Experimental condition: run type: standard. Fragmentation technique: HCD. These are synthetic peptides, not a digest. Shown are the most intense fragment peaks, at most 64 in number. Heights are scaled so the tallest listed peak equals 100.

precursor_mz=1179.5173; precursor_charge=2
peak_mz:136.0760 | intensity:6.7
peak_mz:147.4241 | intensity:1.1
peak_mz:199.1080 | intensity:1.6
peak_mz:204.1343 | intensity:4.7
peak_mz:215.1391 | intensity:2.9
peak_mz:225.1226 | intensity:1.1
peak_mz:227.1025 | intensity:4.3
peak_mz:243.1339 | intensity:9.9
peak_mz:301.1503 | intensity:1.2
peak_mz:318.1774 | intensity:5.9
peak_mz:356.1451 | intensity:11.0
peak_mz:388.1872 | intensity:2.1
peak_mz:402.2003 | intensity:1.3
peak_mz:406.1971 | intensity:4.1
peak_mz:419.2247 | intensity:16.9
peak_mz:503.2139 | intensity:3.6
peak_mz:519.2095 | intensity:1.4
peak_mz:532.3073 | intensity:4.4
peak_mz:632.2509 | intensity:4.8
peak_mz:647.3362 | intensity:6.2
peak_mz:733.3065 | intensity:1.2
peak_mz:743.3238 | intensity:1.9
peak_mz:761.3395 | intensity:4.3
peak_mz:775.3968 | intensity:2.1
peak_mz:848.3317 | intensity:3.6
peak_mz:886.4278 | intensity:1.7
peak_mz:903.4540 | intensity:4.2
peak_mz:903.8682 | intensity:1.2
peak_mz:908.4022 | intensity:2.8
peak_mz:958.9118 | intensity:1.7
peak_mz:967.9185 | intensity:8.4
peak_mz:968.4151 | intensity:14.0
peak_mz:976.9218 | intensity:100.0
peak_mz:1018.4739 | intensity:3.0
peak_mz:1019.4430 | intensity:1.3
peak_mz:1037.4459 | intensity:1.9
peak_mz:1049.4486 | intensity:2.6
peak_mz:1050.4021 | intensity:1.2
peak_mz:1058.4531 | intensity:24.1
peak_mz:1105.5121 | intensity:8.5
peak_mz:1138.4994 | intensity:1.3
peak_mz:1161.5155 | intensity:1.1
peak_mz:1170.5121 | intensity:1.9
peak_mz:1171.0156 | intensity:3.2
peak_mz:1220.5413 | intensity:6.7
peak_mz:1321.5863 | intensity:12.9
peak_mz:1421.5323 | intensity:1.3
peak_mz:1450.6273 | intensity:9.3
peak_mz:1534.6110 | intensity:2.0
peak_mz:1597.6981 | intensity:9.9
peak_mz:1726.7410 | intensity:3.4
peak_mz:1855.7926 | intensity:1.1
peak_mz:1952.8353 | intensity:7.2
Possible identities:
- ELYPEEFETDSDQQDITNGK (99%)
Elemental formula: C100H148N24O42
Error: +0.7 ppm
Intensity explained: 95%
Bond coverage: 17 of 19
Neutral mass: 2357.020 Da
Fragment annotation:
- y(2), 204.1343
- y(3), 318.1774
- y(4), 419.2247
- y(5), 532.3073
- y(6), 647.3362
- y(7), 775.3968
- y(8), 903.4540
- y(9), 1018.4739
- y(10), 1105.5121
- y(11), 1220.5413
- y(12), 1321.5863
- y(13), 1450.6273
- y(14), 1597.6981
- y(15), 1726.7410
- y(16), 1855.7926
- y(17), 1952.8353
- y(17)++, 976.9218
- y(18)++, 1058.4531
- b(2), 243.1339
- b(3), 406.1971
- b(6), 761.3395
- b(7), 908.4022
- b(8), 1037.4459
- b(9), 1138.4994
- y(3)-NH3, 301.1503
- y(4)-NH3, 402.2003
- y(8)-NH3, 886.4278
- y(17)-H2O++, 967.9185
- y(17)-NH3++, 968.4151
- y(18)-H2O++, 1049.4486
- b(2)-H2O, 225.1226
- b(3)-H2O, 388.1872
- b(6)-H2O, 743.3238
- b(8)-H2O, 1019.4430
- a(2), 215.1391
- parent-H2O++, 1170.5121
- PE-CO internal, 199.1080
- PE internal, 227.1025
- PEE internal, 356.1451
- PEEF internal, 503.2139
- YPEE internal, 519.2095
- PEEFET internal, 733.3065
- Imm-Y, 136.0760
- parent-H2O++ 13C, 1171.0156